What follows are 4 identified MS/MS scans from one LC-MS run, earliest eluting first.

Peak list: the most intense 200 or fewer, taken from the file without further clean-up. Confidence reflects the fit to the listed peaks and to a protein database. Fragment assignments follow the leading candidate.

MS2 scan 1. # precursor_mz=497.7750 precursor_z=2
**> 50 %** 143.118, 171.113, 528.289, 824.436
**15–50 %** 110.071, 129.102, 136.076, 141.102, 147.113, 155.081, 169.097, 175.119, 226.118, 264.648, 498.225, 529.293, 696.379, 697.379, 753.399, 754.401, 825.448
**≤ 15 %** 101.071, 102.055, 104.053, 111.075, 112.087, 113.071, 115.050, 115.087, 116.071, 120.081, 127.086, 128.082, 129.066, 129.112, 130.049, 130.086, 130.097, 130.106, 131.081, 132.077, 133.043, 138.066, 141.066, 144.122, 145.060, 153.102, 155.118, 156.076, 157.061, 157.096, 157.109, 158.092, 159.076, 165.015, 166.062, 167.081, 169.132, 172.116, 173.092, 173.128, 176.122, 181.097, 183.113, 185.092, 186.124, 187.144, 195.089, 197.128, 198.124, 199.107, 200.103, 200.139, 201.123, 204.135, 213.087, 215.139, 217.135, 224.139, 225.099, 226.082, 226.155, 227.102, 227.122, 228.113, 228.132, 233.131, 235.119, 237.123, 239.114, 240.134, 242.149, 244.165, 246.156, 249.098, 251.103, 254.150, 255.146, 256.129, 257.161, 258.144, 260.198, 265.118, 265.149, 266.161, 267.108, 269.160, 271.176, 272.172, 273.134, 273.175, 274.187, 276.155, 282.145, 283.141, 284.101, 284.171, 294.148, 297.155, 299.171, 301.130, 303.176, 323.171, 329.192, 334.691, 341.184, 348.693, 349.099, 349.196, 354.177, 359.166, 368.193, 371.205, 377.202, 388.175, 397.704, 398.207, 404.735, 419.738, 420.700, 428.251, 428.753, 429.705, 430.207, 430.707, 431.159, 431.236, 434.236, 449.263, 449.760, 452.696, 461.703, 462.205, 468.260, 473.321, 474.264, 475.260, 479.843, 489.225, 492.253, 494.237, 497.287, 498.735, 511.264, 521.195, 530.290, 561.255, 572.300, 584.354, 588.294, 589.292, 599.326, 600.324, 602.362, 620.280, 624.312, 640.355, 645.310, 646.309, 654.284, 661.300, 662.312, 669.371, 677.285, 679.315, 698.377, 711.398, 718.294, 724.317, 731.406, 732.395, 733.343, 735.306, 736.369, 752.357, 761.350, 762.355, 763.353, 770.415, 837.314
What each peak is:
101.07: int. AG-CO
112.09: immonium R-NH3
127.09: int. GP-CO
129.07: int. AG
129.11: immonium R
141.10: int. PA-CO
143.12: a2
144.12: a2 isotope
153.10: b2-H2O
155.08: int. GP
157.11: y1-H2O
158.09: y1-NH3
169.10: int. PA
171.11: b2
172.12: b2 isotope
175.12: y1
176.12: y1 isotope
200.10: int. AGA
224.14: b3-H2O
226.12: int. AGP
227.12: int. AGP isotope
228.13: int. VAG
242.15: b3
246.16: y2
264.65: y6 2+
265.15: y6 2+ isotope
271.18: a4
283.14: int. PGAG
297.16: int. AGPA
299.17: b4
303.18: y3
323.17: int. GPAP
348.69: y8 2+
349.20: y8 2+ isotope
354.18: int. PGAGA
377.20: y9 2+
431.24: y5
511.26: y6-NH3
528.29: y6
529.29: y6 isotope
599.33: y7
600.32: y7 isotope
696.38: y8
697.38: y8 isotope
698.38: y8 2nd isotope
736.37: y9-NH3
753.40: y9
754.40: y9 isotope
824.44: y10
Candidate: AVAGPAPGAGAR 99%
Formula: C42H71N15O13; Bond coverage: 9 of 11; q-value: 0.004; Precursor neutral mass: 993.535 Da

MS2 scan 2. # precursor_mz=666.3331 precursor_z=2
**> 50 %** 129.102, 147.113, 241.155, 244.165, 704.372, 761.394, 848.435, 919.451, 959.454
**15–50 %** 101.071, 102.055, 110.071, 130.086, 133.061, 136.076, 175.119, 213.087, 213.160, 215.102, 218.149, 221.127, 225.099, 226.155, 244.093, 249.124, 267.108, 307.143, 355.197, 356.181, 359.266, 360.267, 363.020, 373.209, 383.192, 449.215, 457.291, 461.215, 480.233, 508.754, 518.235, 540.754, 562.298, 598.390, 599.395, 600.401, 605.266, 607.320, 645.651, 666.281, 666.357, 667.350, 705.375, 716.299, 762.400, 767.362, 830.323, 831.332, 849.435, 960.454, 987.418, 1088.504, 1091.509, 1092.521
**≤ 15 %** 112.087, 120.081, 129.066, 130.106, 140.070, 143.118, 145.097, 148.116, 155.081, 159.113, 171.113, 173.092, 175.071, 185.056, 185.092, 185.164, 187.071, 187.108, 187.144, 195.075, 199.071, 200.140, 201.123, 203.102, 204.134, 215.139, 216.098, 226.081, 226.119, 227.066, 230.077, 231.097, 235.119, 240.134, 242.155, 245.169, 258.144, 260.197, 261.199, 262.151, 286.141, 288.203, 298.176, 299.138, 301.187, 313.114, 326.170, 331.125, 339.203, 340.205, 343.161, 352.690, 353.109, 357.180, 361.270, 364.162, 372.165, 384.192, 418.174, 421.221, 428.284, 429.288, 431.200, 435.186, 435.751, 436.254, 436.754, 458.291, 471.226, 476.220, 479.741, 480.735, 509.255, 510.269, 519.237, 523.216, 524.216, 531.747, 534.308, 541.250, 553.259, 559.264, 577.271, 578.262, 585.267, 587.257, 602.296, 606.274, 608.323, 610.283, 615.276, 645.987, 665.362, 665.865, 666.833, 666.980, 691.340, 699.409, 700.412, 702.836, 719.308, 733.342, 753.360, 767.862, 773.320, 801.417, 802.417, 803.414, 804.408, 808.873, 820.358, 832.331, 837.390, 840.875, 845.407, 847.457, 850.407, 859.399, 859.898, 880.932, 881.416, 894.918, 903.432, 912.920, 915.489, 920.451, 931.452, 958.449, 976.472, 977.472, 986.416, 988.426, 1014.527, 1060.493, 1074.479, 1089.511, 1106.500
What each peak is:
101.07: immonium Q
102.06: immonium E
110.07: immonium H
129.10: y1-H2O
130.09: y1-NH3
130.11: y1-H2O isotope
147.11: y1
148.12: y1 isotope
213.16: a2
226.16: y2-H2O
241.16: b2
244.17: y2
245.17: y2 isotope
313.11: int. DQS-H2O
331.13: int. DQS
343.16: int. VDQ
352.69: y6 2+
355.20: y3-H2O
356.18: b3
357.18: b3 isotope
364.16: int. PHE
373.21: y3
461.22: int. PPHE
471.23: b9-H2O 2+
479.74: y9-H2O 2+
480.23: b9 2+
480.74: b9 2+ isotope
510.27: y4
553.26: b5-H2O
607.32: y5
608.32: y5 isotope
610.28: b6-H2O
704.37: y6
705.38: y6 isotope
761.39: y7
762.40: y7 isotope
848.44: y8
849.44: y8 isotope
959.45: b9
960.45: b9 isotope
976.47: y9
977.47: y9 isotope
1074.48: y10-NH3
1088.50: b10
1089.51: b10 isotope
1091.51: y10
1092.52: y10 isotope
Candidate: [+27.9949]-LVDQSGPPHEPK 85%
Formula: C58H90N16O20; Bond coverage: 10 of 11; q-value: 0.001; Precursor neutral mass: 1330.652 Da

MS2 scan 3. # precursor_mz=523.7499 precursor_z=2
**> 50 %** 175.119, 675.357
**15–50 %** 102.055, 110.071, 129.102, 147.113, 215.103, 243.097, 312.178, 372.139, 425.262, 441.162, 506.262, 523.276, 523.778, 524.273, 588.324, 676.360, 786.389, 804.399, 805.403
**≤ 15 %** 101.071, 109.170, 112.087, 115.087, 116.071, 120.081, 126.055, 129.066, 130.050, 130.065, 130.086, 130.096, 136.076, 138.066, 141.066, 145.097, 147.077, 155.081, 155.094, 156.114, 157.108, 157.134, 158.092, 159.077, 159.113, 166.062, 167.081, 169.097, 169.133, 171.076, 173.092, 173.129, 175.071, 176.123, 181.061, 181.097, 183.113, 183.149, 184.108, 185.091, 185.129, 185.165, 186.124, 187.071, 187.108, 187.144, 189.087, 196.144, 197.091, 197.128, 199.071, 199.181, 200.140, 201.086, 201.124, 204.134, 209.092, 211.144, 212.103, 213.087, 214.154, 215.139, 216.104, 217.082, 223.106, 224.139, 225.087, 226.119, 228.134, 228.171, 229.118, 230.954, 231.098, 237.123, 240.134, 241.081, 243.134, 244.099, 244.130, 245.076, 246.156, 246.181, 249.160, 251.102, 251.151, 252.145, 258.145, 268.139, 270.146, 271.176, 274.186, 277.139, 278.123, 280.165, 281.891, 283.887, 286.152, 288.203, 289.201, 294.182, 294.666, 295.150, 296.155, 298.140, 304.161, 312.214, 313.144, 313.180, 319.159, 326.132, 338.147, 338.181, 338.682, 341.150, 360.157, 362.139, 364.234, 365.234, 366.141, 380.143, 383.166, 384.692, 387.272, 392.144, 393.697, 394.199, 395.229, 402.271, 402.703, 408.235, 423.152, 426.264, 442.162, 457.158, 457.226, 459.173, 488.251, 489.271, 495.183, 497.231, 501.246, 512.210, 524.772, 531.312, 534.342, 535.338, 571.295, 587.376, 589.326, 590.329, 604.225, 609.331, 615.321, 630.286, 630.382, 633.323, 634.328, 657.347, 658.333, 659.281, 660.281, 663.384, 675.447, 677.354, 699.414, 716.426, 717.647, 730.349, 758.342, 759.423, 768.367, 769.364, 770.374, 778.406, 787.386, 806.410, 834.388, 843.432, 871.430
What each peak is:
102.06: immonium E
110.07: immonium H
112.09: immonium R-NH3
136.08: immonium Y
157.11: y1-H2O
158.09: y1-NH3
175.12: y1
176.12: y1 isotope
189.09: int. ES-CO
199.07: int. ES-H2O
201.12: int. VE-CO
215.10: a2
216.10: a2 isotope
217.08: int. ES
223.11: int. SY-CO
225.09: b2-H2O
229.12: int. VE
243.10: b2
244.10: b2 isotope
251.10: int. SY
251.15: int. IH
286.15: y4-NH3 2+
294.67: y4 2+
295.15: y2-NH3
296.16: y2-NH3 isotope
312.18: y2
313.18: y2 isotope
338.18: y5 2+
338.68: y5 2+ isotope
372.14: b3
380.14: int. ESY
393.70: y6-H2O 2+
394.20: y6-H2O 2+ isotope
402.70: y6 2+
408.24: y3-NH3
425.26: y3
426.26: y3 isotope
441.16: b4-H2O
442.16: b4-H2O isotope
459.17: b4
501.25: int. SYIH
571.30: y4-NH3
588.32: y4
589.33: y4 isotope
590.33: y4 2nd isotope
604.23: b5-H2O
657.35: y5-H2O
658.33: y5-NH3
675.36: y5
676.36: y5 isotope
786.39: y6-H2O
787.39: y6-H2O isotope
804.40: y6
805.40: y6 isotope
806.41: y6 2nd isotope
Candidate: [+27.9949]-DVESYIHR 90%
Formula: C45H67N13O16; Bond coverage: 6 of 7; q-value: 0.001; Precursor neutral mass: 1045.485 Da

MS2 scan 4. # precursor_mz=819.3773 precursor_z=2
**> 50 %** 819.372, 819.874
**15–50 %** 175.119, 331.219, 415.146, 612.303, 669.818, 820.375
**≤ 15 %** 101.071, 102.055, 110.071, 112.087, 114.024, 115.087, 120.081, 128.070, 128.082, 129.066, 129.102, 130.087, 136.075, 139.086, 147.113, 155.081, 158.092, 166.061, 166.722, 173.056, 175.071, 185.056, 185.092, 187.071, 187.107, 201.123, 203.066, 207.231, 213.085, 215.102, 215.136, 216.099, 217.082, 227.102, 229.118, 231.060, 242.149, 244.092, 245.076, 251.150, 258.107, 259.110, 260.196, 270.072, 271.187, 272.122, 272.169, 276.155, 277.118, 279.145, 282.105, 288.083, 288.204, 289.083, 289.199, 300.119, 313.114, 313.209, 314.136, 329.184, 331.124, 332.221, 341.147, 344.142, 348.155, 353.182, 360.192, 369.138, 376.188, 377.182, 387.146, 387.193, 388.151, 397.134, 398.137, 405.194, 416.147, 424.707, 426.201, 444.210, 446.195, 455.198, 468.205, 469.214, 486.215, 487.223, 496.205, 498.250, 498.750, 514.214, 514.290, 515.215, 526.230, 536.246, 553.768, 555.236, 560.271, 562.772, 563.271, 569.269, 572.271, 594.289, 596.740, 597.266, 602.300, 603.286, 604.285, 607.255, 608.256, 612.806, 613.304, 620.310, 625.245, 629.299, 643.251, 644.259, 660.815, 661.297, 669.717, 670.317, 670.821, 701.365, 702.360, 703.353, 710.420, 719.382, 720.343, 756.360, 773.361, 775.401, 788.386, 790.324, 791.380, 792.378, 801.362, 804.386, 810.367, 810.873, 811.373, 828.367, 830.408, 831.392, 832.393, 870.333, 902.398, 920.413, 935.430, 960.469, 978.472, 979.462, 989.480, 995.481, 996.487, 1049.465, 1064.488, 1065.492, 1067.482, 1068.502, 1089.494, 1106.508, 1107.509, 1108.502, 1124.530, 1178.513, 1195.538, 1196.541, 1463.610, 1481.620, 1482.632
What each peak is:
102.06: immonium E
112.09: immonium R-NH3
120.08: immonium F
128.07: b1
158.09: y1-NH3
173.06: int. GD
175.07: int. SS
175.12: y1
185.06: int. SD-H2O
185.09: b2
187.11: int. VS
201.12: int. VE-CO
203.07: int. SD
215.10: int. DV
229.12: int. VE
231.06: int. DD
272.12: a3
277.12: int. EF
282.11: b3-H2O
288.08: int. GDD
289.08: int. GDD isotope
300.12: b3
313.21: y2-H2O
331.22: y2
332.22: y2 isotope
344.14: int. DVE
376.19: int. VEF
397.13: b4-H2O
398.14: b4-H2O isotope
415.15: b4
416.15: b4 isotope
446.20: int. SSDR
496.21: b5-H2O
498.25: y8 2+
498.75: y8 2+ isotope
514.21: b5
515.22: b5 isotope
553.77: y9-H2O 2+
562.77: y9 2+
563.27: y9 2+ isotope
602.30: y5-H2O
603.29: y5-NH3
604.29: y5-NH3 isotope
612.30: y10 2+
612.81: y10 2+ isotope
613.30: y10 2+ 2nd isotope
620.31: y5
625.25: b6-H2O
643.25: b6
644.26: b6 isotope
660.82: y11-H2O 2+
661.30: y11-NH3 2+
669.82: y11 2+
670.32: y11 2+ isotope
670.82: y11 2+ 2nd isotope
701.37: y6-H2O
702.36: y6-NH3
719.38: y6
790.32: b7
810.37: precursor-H2O 2+
810.87: precursor-H2O 2+ isotope
811.37: precursor-H2O 2+ 2nd isotope
819.37: precursor 2+
819.87: precursor 2+ isotope
820.38: precursor 2+ 2nd isotope
830.41: y7-H2O
831.39: y7-NH3
832.39: y7-NH3 isotope
978.47: y8-NH3
995.48: y8
996.49: y8 isotope
1107.51: y9-NH3
1124.53: y9
Candidate: [+27.9949]-VGDDVEFEVSSDRR 85%
Formula: C67H104N20O28; Bond coverage: 11 of 13; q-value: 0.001; Precursor neutral mass: 1636.740 Da

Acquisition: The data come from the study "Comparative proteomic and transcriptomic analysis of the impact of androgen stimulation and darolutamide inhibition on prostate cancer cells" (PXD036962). The sample analysed here came from Homo sapiens. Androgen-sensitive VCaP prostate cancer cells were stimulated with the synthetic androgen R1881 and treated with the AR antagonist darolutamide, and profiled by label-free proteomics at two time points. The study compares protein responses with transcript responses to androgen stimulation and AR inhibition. Recorded for this sample: strain: VCaP; material: prostate cancer cell line. For digestion, trypsin was used. Instrument used: Q Exactive Plus. Fragmentation used: HCD.